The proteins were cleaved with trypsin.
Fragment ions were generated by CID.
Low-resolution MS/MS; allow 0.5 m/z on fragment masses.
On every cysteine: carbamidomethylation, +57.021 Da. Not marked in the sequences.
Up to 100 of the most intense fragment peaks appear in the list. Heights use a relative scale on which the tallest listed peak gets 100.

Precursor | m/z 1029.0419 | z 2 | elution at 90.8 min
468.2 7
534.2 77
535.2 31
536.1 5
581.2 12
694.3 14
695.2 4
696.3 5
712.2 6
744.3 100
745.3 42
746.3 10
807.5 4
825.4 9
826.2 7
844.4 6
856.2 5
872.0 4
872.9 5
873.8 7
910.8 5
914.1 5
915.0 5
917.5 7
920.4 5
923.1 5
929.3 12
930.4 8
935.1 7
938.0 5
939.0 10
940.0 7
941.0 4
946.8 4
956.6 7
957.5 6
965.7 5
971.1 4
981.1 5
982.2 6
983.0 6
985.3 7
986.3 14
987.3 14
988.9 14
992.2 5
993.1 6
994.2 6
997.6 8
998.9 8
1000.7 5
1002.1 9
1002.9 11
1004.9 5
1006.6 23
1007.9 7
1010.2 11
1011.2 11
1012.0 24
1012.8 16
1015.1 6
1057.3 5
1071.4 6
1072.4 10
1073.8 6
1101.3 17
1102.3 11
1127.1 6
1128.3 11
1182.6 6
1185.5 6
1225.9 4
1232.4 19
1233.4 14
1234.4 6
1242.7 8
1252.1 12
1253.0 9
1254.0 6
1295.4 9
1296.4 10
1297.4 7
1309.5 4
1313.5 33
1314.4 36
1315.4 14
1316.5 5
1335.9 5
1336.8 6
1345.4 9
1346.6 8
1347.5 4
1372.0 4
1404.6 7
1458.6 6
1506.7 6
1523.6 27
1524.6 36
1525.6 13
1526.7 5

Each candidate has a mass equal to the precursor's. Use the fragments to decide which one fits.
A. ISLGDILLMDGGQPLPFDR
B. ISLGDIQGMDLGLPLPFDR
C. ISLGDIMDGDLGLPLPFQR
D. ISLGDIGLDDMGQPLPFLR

A, namely ISLGDILLMDGGQPLPFDR. Matched ions (b and y): 18 for A, 9 for B, 3 for C and 5 for D.

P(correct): 99%
Peak identities: 534.2 is y4, 744.3 is y6 +PL, 929.3 is y8 +GQ, 986.3 is y9 +G, 1101.3 is y10 +D, 1232.4 is y11 +M, 1345.4 is y12 +L, 1458.6 is y13 +L, 712.2 is b7, 825.4 is b8 +L, 1071.4 is b10 +MD, 1128.3 is b11 +G, 1185.5 is b12 +G, 1313.5 is b13 +Q, 1523.6 is b15 +PL, 581.2 is b6-H2O, 694.3 is b7-H2O, 1295.4 is b13-H2O, 1296.4 is b13-NH3, 535.2 is y4 iso1, 695.2 is b7-H2O iso1, 745.3 is y6 iso1, 930.4 is y8 iso1, 1102.3 is y10 iso1, 1233.4 is y11 iso1, 1297.4 is b13-NH3 iso1, 1346.6 is y12 iso1